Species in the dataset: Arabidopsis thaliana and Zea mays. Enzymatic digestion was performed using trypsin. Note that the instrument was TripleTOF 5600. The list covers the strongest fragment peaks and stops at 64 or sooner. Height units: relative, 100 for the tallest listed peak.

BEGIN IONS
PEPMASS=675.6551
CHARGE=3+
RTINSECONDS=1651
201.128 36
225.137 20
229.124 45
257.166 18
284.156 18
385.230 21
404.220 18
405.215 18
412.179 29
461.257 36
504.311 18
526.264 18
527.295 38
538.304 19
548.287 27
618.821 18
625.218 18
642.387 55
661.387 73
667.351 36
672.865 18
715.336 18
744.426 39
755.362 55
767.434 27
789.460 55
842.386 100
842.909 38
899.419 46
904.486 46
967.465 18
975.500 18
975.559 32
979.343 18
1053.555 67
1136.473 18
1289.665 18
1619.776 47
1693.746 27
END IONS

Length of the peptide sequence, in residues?
19 residues long.

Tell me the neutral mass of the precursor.
A neutral mass of 2023.943 Da follows from (m/z − 1.00728) × 3.

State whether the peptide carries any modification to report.
Yes, report oxidation on M6.

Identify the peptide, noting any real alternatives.
EVLSSM(ox)EEEADKLSGSAAR
How sure: 99%

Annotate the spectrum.
404.22 [y4], 461.26 [y5], 548.29 [y6], 661.39 [y7], 789.46 [y8], 904.49 [y9], 975.50 [y10], 755.36 [y14^2+], 842.39 [y16^2+], 229.12 [b2], 1619.78 [y16-CH4SO], 201.13 [a2]

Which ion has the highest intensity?
m/z 842.386 is assigned as y16^2+, that is, the last 16 residues (SSMEEEADKLSGSAAR), charge 2+.

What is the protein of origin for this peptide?
protein disulfide-isomerase (LOC606413, A0A804N398, Zea mays), residues 294 to 312 (other genes whose proteins hold it: 3).

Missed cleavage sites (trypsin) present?
1 found, after K12.

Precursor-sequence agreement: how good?
Computed m/z 675.6529, giving +3.3 ppm error.